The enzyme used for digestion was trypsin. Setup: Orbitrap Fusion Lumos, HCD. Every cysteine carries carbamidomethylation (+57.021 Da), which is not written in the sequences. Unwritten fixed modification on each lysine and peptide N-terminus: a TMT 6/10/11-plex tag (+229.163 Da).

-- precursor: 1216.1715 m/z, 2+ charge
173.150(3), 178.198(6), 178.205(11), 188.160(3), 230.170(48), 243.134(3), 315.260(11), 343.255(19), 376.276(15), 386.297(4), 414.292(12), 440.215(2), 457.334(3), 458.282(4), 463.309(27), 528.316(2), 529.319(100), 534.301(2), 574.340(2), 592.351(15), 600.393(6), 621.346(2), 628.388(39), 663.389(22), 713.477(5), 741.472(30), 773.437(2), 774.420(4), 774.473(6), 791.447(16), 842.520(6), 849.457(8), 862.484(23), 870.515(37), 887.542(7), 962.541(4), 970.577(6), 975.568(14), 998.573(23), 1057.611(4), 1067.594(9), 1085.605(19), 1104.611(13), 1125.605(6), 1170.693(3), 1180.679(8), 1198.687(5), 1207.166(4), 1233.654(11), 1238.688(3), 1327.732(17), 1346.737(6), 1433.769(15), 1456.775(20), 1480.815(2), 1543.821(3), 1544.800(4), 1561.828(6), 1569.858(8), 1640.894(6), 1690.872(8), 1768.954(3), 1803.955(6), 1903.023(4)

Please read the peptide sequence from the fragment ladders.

Precursor m/z 1216.1715 at 2+ works out to 2430.328 Da neutral mass.

y series, C-terminal end first, starting from the mass of water plus a proton (19.018):
y1 376.276: +357.258 = K(+229.16)
y2 463.309: +87.033 = S
y3 592.351: +129.042 = E
y4 663.389: +71.038 = A
y5 791.447: +128.058 = Q
y6 862.484: +71.037 = A
y7 975.568: +113.084 = L/I
y8 1104.611: +129.043 = E
y9 1233.654: +129.043 = E
y10 1346.737: +113.083 = L/I
y11 1433.769: +87.032 = S
y12 1561.828: +128.059 = Q
y13 1690.872: +129.044 = E
y14 1803.955: +113.083 = L/I
y15 1903.023: +99.068 = V
The gap from the last y ion to the whole peptide (MH+) is 528.31, which corresponds to a gap consistent with L/I + W, after taking off the terminal +229.16

b ladder from the N-terminus, baseline proton = 1.007:
b1 343.255: +342.248 = L/I with the terminal +229.16
b2 414.292: +71.037 = A
b3 529.319: +115.027 = D
b4 628.388: +99.069 = V
b5 741.472: +113.084 = L/I
b6 870.515: +129.043 = E
b7 998.573: +128.058 = Q
b8 1085.605: +87.032 = S
b9 1198.687: +113.082 = L/I
b10 1327.732: +129.045 = E
b11 1456.775: +129.043 = E
b12 1569.858: +113.083 = L/I
b13 1640.894: +71.036 = A
b14 1768.954: +128.060 = Q

Matched to LADVLEQSLEELAQAESK, 2430.326 Da calc. Telling L from I takes more than these masses.

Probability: 0.99
Marked peaks:
| m/z | ion |
|---|---|
| 230.17 | whole tag |
| 243.13 | int(LE) |
| 315.26 | a1 |
| 343.26 | b1 |
| 376.28 | y1 |
| 386.30 | a2 |
| 414.29 | b2 |
| 463.31 | y2 |
| 529.32 | b3 |
| 574.34 | y3-H2O |
| 592.35 | y3 |
| 600.39 | a4 |
| 628.39 | b4 |
| 663.39 | y4 |
| 713.48 | a5 |
| 741.47 | b5 |
| 773.44 | y5-H2O |
| 774.42 | y5-NH3 |
| 791.45 | y5 |
| 842.52 | a6 |
| 862.48 | y6 |
| 870.52 | b6 |
| 970.58 | a7 |
| 975.57 | y7 |
| 998.57 | b7 |
| 1057.61 | a8 |
| 1067.59 | b8-H2O |
| 1085.61 | b8 |
| 1104.61 | y8 |
| 1170.69 | a9 |
| 1180.68 | b9-H2O |
| 1198.69 | b9 |
| 1207.17 | prec-H2O²⁺ |
| 1233.65 | y9 |
| 1327.73 | b10 |
| 1346.74 | y10 |
| 1433.77 | y11 |
| 1456.78 | b11 |
| 1543.82 | y12-H2O |
| 1544.80 | y12-NH3 |
| 1561.83 | y12 |
| 1569.86 | b12 |
| 1640.89 | b13 |
| 1690.87 | y13 |
| 1768.95 | b14 |
| 1803.96 | y14 |
| 1903.02 | y15 |